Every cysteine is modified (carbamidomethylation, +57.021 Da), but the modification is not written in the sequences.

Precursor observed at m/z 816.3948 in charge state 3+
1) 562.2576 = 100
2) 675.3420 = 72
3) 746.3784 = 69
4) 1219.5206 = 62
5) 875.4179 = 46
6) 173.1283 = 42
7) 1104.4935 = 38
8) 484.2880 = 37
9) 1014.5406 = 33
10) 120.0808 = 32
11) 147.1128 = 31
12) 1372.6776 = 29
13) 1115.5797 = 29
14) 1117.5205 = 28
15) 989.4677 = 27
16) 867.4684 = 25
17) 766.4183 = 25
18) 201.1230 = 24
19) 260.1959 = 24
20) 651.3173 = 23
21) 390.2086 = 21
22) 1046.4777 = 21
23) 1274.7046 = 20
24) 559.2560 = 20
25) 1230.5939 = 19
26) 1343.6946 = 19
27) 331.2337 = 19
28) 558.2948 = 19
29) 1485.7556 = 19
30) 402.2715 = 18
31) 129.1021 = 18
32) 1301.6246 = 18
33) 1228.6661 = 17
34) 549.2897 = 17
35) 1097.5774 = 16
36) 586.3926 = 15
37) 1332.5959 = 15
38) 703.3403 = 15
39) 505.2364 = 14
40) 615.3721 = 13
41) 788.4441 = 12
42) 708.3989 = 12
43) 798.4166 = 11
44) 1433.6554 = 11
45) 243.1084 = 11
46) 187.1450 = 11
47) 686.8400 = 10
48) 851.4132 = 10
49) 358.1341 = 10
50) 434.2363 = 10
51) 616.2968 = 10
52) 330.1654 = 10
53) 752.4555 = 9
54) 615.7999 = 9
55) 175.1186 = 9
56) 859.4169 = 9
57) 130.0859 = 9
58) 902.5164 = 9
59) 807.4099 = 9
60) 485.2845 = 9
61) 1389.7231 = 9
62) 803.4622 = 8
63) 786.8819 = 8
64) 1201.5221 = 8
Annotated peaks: 562.2576 y5; 675.3420 y6; 746.3784 y7; 1219.5206 y11; 875.4179 y8; 1104.4935 y10; 484.2880 b4; 1014.5406 b9; 120.0808 immonium F; 1115.5797 b10; 989.4677 y9; 867.4684 b8; 766.4183 b7; 390.2086 y3; 1343.6946 b12; 558.2948 b10^2; 1228.6661 b11; 549.2897 b10-H2O^2; 1097.5774 b10-H2O; 1332.5959 y12; 505.2364 y4; 1433.6554 y13; 851.4132 b15^2; 434.2363 b8^2; 330.1654 internal TLD; 175.1186 y1; 786.8819 b14^2; 1201.5221 y11-H2O
Candidates, best first:
* VDLRPGQTFTLDN(+0.98)NEALGDQSR (confidence 0.85)
* VDLRPGQTFTLDNN(+0.98)EALGDQSR (confidence 0.15)
These differ only in where the modification sits.
PTMs: deamidation on N13; Molecular formula: C102H163N31O39; Error: -4.0 ppm; Intensity explained: 58%; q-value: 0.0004; Residues whose order the peaks leave open: V1-R4, P5-Q7, Q20-S21

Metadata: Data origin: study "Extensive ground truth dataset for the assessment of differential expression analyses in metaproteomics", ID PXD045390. For digestion, trypsin was used. The measurements used Orbitrap Exploris 480 as the mass spectrometer and HCD for fragmentation.